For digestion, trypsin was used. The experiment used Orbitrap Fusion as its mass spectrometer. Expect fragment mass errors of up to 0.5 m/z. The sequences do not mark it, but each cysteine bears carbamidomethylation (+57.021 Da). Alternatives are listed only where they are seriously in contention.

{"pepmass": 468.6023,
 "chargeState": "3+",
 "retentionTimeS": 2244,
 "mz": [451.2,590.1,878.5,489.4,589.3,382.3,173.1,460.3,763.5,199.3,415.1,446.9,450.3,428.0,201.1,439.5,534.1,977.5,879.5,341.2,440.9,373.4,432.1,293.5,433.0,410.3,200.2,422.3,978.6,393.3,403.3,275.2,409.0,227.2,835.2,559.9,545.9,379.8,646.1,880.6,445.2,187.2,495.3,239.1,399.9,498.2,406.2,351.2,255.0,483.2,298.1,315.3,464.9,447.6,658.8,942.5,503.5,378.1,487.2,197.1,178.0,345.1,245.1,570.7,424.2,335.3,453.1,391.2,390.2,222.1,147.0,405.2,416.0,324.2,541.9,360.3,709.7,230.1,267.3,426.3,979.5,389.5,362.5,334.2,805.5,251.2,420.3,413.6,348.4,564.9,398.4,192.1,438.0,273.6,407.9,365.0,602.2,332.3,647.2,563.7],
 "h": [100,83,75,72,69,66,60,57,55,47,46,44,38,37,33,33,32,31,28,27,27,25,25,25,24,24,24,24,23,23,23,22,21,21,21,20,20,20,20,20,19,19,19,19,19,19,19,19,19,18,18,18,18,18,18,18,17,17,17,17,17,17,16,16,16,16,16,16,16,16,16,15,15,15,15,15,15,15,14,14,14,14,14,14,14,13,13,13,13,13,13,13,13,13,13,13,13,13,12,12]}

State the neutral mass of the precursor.
1402.785 Da [(m/z − 1.00728) × 3].

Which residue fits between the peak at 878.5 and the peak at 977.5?
The residue matching the gap of 99.0 is valine (V), residue mass 99.1.

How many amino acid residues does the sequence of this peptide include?
The peptide is 12 residues long.

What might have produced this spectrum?
1) LLSLVDTKEVMR, probability 0.98

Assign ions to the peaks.
199.3 is a(2), 227.2 is b(2), 382.3 is y(6)^2, 405.2 is y(3), 439.5 is y(7)^2, 489.4 is y(8)^2, 534.1 is y(4), 545.9 is y(9)^2, 589.3 is y(10)^2, 646.1 is y(11)^2, 763.5 is y(6), 878.5 is y(7), 879.5 is y(7) 13C, 977.5 is y(8), 978.6 is y(8) 13C